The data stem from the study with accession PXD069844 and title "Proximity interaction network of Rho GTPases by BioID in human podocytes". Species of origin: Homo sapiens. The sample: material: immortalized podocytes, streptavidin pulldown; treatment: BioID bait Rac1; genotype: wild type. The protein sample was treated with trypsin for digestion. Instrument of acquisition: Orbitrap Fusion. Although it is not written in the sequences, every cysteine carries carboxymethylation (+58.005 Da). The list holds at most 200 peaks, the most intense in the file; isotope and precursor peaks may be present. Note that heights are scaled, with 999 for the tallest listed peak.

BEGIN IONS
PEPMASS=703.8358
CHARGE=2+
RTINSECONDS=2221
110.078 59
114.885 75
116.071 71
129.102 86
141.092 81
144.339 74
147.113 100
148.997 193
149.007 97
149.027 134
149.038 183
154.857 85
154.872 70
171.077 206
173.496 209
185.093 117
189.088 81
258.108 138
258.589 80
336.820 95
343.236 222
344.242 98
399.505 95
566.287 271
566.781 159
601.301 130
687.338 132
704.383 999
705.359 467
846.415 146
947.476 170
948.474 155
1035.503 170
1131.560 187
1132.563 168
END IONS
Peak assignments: 147.113 y1, 343.236 y3, 846.415 y8, 947.476 y9, 1131.560 y11, 566.287 y11^2, 189.088 b2, 129.102 y1-H2O, 171.077 b2-H2O, 258.108 b3-H2O, 344.242 y3+i, 948.474 y9+i, 1132.563 y11+i
Candidate sequences:
* STSPSTSSEAEPVK [90%]
Calculated mass: 1405.6573 Da
Mass error: -0.2 ppm
Explained intensity: 35%
Backbone bonds with an ion: 6 of 13
From protein: Isoform 2 of Serine/threonine-protein kinase MRCK alpha (CDC42BPA, Q5VT25-2)
Protein's organism: Homo sapiens
Order taken from the database: S1-T2, P4-S5, S7-E11, P12-V13